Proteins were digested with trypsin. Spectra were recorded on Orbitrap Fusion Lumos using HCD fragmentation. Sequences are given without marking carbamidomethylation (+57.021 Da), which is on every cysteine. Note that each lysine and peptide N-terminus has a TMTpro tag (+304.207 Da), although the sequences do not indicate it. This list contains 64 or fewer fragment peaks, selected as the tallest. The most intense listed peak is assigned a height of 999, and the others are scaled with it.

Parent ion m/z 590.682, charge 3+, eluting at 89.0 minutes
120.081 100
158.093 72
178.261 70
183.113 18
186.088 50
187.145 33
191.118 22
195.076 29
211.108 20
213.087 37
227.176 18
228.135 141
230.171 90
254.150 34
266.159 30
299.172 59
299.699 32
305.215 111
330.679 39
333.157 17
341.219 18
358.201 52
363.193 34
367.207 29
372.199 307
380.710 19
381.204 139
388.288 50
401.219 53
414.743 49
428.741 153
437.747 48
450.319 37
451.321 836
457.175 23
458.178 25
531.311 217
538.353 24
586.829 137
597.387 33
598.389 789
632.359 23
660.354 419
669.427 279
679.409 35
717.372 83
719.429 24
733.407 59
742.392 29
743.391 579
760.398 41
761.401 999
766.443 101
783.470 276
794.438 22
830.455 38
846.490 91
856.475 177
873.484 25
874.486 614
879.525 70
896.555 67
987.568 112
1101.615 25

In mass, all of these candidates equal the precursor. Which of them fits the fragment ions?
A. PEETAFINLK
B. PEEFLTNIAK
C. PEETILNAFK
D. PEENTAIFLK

It is C, PEETILNAFK.

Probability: 0.99
Peak identities:
761.40	b4
451.32	y1
598.39	y2
874.49	b5
743.39	b4-18
660.35	b3
669.43	y3
783.47	y4
531.31	b2
856.48	b5-18
228.14	int. LN
987.57	b6
305.22	cleaved tag
766.44	y4-17
120.08	immonium F
846.49	a5
158.09	int. NA-28
879.53	y5-17
896.56	y5
733.41	a4
299.17	int. LNA
186.09	int. NA
299.70	y2^2+
1101.62	b7
632.36	a3
227.18	int. IL
341.22	int. ILN
333.16	int. NAF